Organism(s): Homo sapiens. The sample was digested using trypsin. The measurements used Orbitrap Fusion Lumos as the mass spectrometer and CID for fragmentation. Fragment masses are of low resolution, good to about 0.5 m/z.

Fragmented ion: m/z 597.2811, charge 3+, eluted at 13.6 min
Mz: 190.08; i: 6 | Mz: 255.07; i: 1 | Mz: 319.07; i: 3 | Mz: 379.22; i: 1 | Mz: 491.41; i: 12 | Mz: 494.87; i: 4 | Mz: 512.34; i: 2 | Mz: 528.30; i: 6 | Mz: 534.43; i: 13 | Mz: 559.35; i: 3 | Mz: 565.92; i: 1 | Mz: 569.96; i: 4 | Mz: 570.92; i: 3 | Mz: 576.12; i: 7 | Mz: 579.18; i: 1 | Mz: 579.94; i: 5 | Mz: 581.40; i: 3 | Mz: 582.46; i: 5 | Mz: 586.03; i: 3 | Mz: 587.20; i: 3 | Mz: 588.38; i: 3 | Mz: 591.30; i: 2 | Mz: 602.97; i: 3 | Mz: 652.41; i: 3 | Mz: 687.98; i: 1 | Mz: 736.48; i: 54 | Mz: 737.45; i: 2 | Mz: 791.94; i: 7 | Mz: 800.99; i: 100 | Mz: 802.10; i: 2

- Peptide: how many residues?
  Length: 15 residues.

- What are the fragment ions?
  494.87 = y8^2, 559.35 = y9^2 +E, 602.97 = y10^2 +S, 652.41 = y11^2 +V, 736.48 = y13^2 +PA, 491.41 = y13^3, 800.99 = y14^2 +E, 534.43 = y14^3, 190.08 = b1 +(+42.01)-M(+15.99), 319.07 = b2 +E, 791.94 = y14-18^2

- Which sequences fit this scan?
  (+42.01)-M(+15.99)EPAVSEPM(+15.99)RDQVAR (0.99)

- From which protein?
  Sterol-4-alpha-carboxylate 3-dehydrogenase, decarboxylating (NSDHL, Q15738), residues 1 to 15.

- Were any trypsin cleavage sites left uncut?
  Total missed: 1 (after R10).